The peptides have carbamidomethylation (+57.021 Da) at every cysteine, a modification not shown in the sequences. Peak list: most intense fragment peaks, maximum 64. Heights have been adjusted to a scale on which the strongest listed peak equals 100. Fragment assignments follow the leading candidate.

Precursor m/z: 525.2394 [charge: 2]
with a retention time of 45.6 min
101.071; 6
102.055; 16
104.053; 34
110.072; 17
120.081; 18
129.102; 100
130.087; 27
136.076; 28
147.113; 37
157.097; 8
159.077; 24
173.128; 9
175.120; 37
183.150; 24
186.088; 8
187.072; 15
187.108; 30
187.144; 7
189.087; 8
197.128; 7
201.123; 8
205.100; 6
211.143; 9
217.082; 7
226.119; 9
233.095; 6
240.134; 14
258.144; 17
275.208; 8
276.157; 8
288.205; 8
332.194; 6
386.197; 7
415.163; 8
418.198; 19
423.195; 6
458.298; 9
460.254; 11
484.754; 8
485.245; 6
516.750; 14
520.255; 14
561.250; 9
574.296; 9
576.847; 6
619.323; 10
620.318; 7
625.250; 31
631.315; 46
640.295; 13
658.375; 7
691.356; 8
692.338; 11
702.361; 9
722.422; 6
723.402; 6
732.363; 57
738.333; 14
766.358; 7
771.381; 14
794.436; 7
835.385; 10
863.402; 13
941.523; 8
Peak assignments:
| m/z | ion |
|---|---|
| 175.120 | y1 |
| 460.254 | y4 |
| 574.296 | y5 |
| 631.315 | y6 |
| 732.363 | y7 |
| 863.402 | y8 |
| 187.072 | b2 |
| 386.197 | y3-NH3 |
| 423.195 | y8-H2O(2+) |
| 159.077 | a2 |
| 104.053 | Imm-M |
First choice: DAMTGNGIDR, near certain, 99%
PTMs: none | Formula: C40H68N14O17S | Cleavages seen: 6 of 9 | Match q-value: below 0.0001 | From protein: carnitine O-palmitoyltransferase (DPMN_049566, A0A9D4CFY1) | Residues: 492-501 | Residues the ladder does not order: D1-A2, G7-D9

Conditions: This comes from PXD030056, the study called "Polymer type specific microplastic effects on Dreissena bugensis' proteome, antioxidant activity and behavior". The sample material stems from Dreissena rostriformis bugensis. Digestive gland lysed in urea/thiourea/CHAPS buffer, sonicated, reduced, alkylated and trypsin-digested in solution; nano-LC on PepMap C18 (50 cm) with 170 min gradient; Q Exactive HF-X data-dependent acquisition, top 15. Sample details: material: digestive gland. For digestion, trypsin was used. Instrument = Q Exactive HF-X.